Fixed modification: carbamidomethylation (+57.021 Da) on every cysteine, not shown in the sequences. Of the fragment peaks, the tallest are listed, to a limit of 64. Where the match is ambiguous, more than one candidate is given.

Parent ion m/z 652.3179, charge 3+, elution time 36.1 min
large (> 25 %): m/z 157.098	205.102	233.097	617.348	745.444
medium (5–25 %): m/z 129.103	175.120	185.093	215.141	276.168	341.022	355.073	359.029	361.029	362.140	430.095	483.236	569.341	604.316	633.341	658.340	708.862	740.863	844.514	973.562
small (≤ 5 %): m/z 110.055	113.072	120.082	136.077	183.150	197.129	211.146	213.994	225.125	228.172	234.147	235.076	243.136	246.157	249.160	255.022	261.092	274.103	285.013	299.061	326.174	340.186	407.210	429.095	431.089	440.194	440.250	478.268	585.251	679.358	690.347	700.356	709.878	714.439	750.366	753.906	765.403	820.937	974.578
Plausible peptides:
#1 TMELTGDSM[+15.9949]EVKPIMTR - very strong, 99%
PTMs: oxidation on M9
Error: +5.6 ppm
From protein: Sin3 histone deacetylase corepressor complex component SDS3 (SUDS3, Q9H7L9)
Species: Homo sapiens
Precursor neutral mass: 1953.932 Da
Stretches of unproven order: T1-M2, G6-D7, S8-M9, P13-I14
Fragment matches: y1 (175.120), internal-PI-CO (183.150), internal-LT-H2O (197.129), a2 (205.102), internal-PI (211.146), internal-LT (215.141), internal-EL-H2O (225.125), internal-VK (228.172), b2 (233.097), internal-SM[+15.9949] (235.076), internal-EL (243.136), internal-ME (261.092), internal-TGD (274.103), y2 (276.168), b3 (362.140), y3 (407.210), y10 2+ (604.316), y5 (617.348), y12-CH4SO 2+ (658.340), y12 2+ (690.347), y13-CH4SO 2+ (708.862), y13 2+ (740.863), y6 (745.444), y7 (844.514), y8 (973.562)

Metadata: The sample under study is from Homo sapiens. Fragment ions were generated by HCD.